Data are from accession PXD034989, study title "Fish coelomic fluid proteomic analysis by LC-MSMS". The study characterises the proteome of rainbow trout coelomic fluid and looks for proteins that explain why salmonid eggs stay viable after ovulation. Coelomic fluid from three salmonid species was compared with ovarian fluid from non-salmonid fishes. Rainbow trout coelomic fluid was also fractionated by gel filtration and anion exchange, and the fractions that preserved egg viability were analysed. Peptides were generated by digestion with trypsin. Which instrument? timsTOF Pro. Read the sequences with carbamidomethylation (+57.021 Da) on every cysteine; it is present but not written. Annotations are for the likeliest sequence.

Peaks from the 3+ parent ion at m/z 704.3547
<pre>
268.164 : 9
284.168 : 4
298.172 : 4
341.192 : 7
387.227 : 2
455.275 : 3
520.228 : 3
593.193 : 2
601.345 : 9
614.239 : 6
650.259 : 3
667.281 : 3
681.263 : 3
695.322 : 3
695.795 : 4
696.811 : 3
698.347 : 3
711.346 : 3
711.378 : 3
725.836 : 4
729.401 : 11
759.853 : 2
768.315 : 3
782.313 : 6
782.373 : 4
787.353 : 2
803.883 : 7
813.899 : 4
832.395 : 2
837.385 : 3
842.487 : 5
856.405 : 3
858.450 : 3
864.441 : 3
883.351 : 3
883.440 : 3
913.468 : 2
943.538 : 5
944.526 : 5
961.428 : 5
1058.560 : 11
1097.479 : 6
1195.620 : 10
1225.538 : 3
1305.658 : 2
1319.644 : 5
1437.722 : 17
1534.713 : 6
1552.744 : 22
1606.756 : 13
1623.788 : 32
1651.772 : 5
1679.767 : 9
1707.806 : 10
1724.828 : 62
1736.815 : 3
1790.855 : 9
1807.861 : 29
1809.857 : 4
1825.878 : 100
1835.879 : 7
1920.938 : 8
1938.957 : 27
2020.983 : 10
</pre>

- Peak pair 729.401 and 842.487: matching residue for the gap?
  The two peaks differ by 113.086; this matches leucine or isoleucine (L/I), residue mass 113.084.

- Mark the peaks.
  b3-H2O: 268.164
y2: 284.168
y3: 341.192
b4: 387.227
y5: 601.345
prec-H2O^3+: 698.347
y6: 729.401
y14-NH3^2+: 803.883
y7: 842.487
y8: 943.538
y9: 1058.560
y10: 1195.620
y11-H2O: 1305.658
y12: 1437.722
y13: 1552.744
y14-NH3: 1606.756
y14: 1623.788
y15-NH3: 1707.806
y15: 1724.828
y16-H2O: 1807.861
b17-H2O: 1809.857
y16: 1825.878
y17-H2O: 1920.938
y17: 1938.957

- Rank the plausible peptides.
    ATITTADNQHDTLQFLGHK	very high, 99%

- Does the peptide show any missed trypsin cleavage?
  Zero missed sites.

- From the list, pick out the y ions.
  y2, y3, y5, y6, y7, y8, y9, y10, y12, y13, y14, y15, y16 and y17.

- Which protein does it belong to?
  Complement C5-like (LOC109063268, A0A9R0AVY4, Cyprinus carpio), residues 392 to 410 (not unique: other genes encoding it, 3).

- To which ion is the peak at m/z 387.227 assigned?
  m/z 387.227: b4, the first 4 residues (ATIT), charge 1+.